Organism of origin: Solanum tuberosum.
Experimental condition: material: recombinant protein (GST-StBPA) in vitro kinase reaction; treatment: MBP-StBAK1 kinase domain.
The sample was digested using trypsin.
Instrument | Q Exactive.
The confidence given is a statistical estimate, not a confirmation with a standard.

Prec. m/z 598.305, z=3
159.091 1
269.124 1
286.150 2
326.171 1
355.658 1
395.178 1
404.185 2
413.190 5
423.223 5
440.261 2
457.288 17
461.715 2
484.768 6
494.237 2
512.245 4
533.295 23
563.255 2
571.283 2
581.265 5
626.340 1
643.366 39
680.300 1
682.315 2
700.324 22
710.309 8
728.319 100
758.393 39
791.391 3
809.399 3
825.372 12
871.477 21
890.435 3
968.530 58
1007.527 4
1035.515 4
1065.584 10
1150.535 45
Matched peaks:
y3 +PK[+57.0215]R	457.288
y4 +W	643.366
y5 +D	758.393
y6 +L	871.477
y7 +P	968.530
y7 2+	484.768
y8 +P	1065.584
y8 2+	533.295
b2 +ER	286.150
b4 +PE	512.245
b6 +SE	728.319
b7 +P	825.372
b7 2+	413.190
b8 2+ +P	461.715
b9 +L	1035.515
b10 +D	1150.535
y3-NH3	440.261
y4-NH3	626.340
b2-NH3	269.124
b4-H2O	494.237
b5-H2O	581.265
b6-H2O	710.309
b6-H2O 2+	355.658
b7-H2O 2+	404.185
a6	700.324
int PLD	326.171
int PPLD	423.223
imm. W	159.091
Suggested sequence: ERPESEPPLDWPK[+57.0215]R [0.70]; alternatively something else [0.30]
Precursor neutral mass: 1791.893 Da